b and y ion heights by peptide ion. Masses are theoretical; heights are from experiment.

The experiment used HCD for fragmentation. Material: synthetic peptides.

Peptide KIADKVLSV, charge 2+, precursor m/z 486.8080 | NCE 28
118.086 [96] [y(1)]
205.118 [616] [y(2)]
242.186 [151] [b(2)]
313.223 [41] [b(3)]
318.202 [68] [y(3)]
384.753 [151] [b(7)++]
417.271 [14] [y(4)]
428.250 [260] [b(4)]
545.366 [82] [y(5)]
556.345 [96] [b(5)]
655.414 [192] [b(6)]
660.393 [123] [y(6)]
731.430 [999] [y(7)]
768.498 [342] [b(7)]
844.514 [397] [y(8)]
855.530 [55] [b(8)]

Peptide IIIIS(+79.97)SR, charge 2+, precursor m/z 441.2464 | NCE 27
175.119 [110] [y(1)]
227.175 [899] [b(2)]
262.151 [20] [y(2)]
328.162 [40] [y(5)++]
340.259 [70] [b(3)]
429.149 [70] [y(3)]
542.233 [300] [y(4)]
655.317 [999] [y(5)]
768.402 [150] [y(6)]

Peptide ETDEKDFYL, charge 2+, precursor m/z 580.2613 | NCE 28
132.102 [999] [y(1)]
231.098 [135] [b(2)]
295.165 [446] [y(2)]
346.124 [27] [b(3)]
475.167 [40] [b(4)]
603.262 [13] [b(5)]
685.356 [162] [y(5)]
718.289 [95] [b(6)]
814.398 [108] [y(6)]
865.357 [446] [b(7)]
929.425 [338] [y(7)]
1028.421 [243] [b(8)]
1030.473 [40] [y(8)]

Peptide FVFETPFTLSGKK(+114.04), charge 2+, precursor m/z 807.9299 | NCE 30
247.144 [320] [b(2)]
261.156 [80] [y(1)]
389.251 [60] [y(2)]
394.213 [70] [b(3)]
446.272 [120] [y(3)]
496.282 [100] [y(8)++]
523.255 [70] [b(4)]
533.304 [200] [y(4)]
546.806 [110] [y(9)++]
624.303 [80] [b(5)]
646.388 [120] [y(5)]
684.862 [80] [y(11)++]
747.436 [130] [y(6)]
894.504 [60] [y(7)]
991.557 [999] [y(8)]
1092.605 [310] [y(9)]
1221.647 [150] [y(10)]
1368.716 [210] [y(11)]

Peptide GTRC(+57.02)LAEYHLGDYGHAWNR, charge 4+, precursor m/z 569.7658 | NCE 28
175.119 [67] [y(1)]
342.172 [266] [y(5)++]
370.683 [67] [y(6)++]
442.543 [400] [y(11)+++]
452.215 [666] [y(7)++]
475.241 [466] [y(3)]
476.221 [133] [b(8)++]
496.897 [466] [y(12)+++]
538.239 [666] [y(9)++]
544.751 [466] [b(9)++]
546.278 [999] [y(4)]
577.595 [533] [b(15)+++]
588.292 [133] [b(5)]
594.781 [799] [y(10)++]
601.293 [533] [b(10)++]
659.329 [133] [b(6)]
663.310 [400] [y(11)++]
683.337 [133] [y(5)]
687.317 [866] [b(12)++]
740.359 [67] [y(6)]
744.842 [133] [y(12)++]
768.849 [67] [b(13)++]
788.372 [666] [b(7)]
797.359 [733] [b(14)++]
809.363 [67] [y(13)++]
951.435 [333] [b(8)]